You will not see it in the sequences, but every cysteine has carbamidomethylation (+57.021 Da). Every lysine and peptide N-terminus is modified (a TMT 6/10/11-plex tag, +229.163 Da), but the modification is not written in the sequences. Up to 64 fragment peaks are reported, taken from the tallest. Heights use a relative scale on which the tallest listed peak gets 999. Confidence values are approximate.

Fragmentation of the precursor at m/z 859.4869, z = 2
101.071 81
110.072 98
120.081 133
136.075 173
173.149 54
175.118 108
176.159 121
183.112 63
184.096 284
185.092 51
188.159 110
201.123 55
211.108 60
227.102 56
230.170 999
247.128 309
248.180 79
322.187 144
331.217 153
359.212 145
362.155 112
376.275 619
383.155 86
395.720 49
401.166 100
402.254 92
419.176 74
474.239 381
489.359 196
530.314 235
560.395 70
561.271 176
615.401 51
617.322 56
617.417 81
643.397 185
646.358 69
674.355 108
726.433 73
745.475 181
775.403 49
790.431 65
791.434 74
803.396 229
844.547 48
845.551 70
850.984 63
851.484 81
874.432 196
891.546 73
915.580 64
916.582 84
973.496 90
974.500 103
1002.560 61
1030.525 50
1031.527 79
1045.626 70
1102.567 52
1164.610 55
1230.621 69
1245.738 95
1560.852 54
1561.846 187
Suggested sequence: EDSIEAVGAQLK
Conf.: almost certain
Chemical formula: C69[13C]8H130N16[15N]2O25; Error: -4.1 ppm; Explained intensity: 48%; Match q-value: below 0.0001; Observed mass: 1716.959 Da
Annotation: 230.170 whole tag, 376.275 y1, 474.239 b2, 803.396 b5, 874.432 b6, 489.359 y2, 745.475 y5, 561.271 b3, 331.217 a1, 359.212 b1, 674.355 b4, 974.500 b7 13C, 973.496 b7, 617.417 y3, 101.071 Imm-Q, 646.358 a4, 915.580 y7, 1030.525 b8, 775.403 a5, 844.547 y6

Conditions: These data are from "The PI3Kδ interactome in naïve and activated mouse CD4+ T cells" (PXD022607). The sample material stems from Mus musculus. Recorded for this sample: material: CD4+ T cell blasts; extract: streptavidin affinity purification; mixed: p110δ-AviTag vs control pull-down, unstimulated vs TCR-stimulated. Digestion of the proteins employed trypsin. The spectra come from Q Exactive Plus, and fragmentation was by HCD.